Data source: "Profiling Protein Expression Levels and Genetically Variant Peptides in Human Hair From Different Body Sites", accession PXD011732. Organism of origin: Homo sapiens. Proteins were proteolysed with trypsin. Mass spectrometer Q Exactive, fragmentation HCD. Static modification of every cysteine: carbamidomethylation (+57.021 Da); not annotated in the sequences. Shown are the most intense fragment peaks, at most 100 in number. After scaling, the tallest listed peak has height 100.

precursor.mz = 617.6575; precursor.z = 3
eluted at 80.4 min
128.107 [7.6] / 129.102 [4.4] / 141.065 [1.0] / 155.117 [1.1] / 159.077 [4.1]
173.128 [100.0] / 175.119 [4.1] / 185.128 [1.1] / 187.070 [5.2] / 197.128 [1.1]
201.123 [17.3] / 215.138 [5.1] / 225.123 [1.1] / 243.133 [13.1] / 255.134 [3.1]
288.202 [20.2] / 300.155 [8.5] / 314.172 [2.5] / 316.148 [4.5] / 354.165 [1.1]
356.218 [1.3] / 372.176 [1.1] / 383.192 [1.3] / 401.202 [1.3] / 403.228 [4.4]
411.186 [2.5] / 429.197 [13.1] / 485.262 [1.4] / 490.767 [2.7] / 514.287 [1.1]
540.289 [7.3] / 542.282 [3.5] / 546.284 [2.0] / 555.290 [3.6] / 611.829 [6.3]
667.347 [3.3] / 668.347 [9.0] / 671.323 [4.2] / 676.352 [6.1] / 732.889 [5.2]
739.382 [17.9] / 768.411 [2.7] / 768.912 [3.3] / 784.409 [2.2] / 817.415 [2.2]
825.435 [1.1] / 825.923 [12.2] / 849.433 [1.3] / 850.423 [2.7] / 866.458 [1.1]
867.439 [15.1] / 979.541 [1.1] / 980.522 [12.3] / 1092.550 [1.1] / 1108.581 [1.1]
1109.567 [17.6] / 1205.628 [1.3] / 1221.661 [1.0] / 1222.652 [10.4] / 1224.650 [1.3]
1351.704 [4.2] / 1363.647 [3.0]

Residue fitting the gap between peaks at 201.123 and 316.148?
The match is asparagine (N) with deamidation: gap 115.025, residue mass 115.027.

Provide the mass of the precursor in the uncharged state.
By the relation M = (m/z − 1.00728) × 3, M is 1849.951 Da.

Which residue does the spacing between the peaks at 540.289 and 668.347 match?
A gap of 128.058 fits glutamine (Q), residue mass 128.059.

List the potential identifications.
TVN(deam)ALEIELQAQHN(deam)LR
Conf.: confident
Close rivals: nothing close

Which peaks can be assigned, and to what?
159.077 [N(deam)A-CO internal]; 173.128 [a2]; 175.119 [y1]; 185.128 [AL internal]; 187.070 [N(deam)A internal]; 201.123 [b2]; 215.138 [LE-CO internal]; 225.123 [LE-H2O internal]; 243.133 [LE internal]; 288.202 [y2]; 300.155 [N(deam)AL internal]; 314.172 [ALE internal]; 316.148 [b3]; 354.165 [EIE-H2O internal]; 356.218 [LEI internal]; 372.176 [EIE internal]; 403.228 [y3]; 429.197 [N(deam)ALE internal]; 485.262 [LEIE internal]; 490.767 [y8++]; 540.289 [y4]; 546.284 [y9-H2O++]; 555.290 [y9++]; 611.829 [y10++]; 667.347 [y11-H2O++]; 668.347 [y5]; 676.352 [y11++]; 732.889 [y12++]; 739.382 [y6]; 768.411 [y13++]; 768.912 [y13++ M+1]; 817.415 [y14-NH3++]; 825.923 [y14++]; 850.423 [y7-NH3]; 866.458 [y15-H2O++]; 867.439 [y7]; 980.522 [y8]; 1092.550 [y9-NH3]; 1109.567 [y9]; 1205.628 [y10-NH3]; 1222.652 [y10]; 1351.704 [y11]

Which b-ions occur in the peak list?
b2 and b3.